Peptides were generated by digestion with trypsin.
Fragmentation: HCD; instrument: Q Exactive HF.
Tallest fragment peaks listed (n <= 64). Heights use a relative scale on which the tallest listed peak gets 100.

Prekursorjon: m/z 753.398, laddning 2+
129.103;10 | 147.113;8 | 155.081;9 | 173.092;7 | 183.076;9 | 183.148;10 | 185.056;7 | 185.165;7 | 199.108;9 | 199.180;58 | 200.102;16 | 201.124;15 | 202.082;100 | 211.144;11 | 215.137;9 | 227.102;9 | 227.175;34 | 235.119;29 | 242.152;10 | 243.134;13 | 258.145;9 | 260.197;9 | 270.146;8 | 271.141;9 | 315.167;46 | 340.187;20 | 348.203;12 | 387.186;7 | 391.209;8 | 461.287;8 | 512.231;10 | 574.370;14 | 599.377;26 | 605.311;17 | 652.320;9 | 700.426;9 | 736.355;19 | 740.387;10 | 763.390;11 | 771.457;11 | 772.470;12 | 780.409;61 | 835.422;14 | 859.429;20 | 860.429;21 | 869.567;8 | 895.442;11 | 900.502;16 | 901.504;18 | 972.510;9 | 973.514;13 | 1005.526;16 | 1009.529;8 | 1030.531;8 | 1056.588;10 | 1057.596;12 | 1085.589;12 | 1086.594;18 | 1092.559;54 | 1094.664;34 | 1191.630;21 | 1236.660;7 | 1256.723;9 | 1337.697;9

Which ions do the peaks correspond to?
147.113,y1
605.311,y5
736.355,y6
835.422,y7
1005.526,y9
1092.559,y10
1191.630,y11
202.082,b2
315.167,b3
129.103,y1-H2O
258.145,y2-H2O
387.186,y3-H2O
185.056,b2-NH3

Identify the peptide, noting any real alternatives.
  SNLVSGLVMSIEEK: confident

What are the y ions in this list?
y1, y5, y6, y7, y9, y10 and y11.

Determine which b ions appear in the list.
b2 and b3.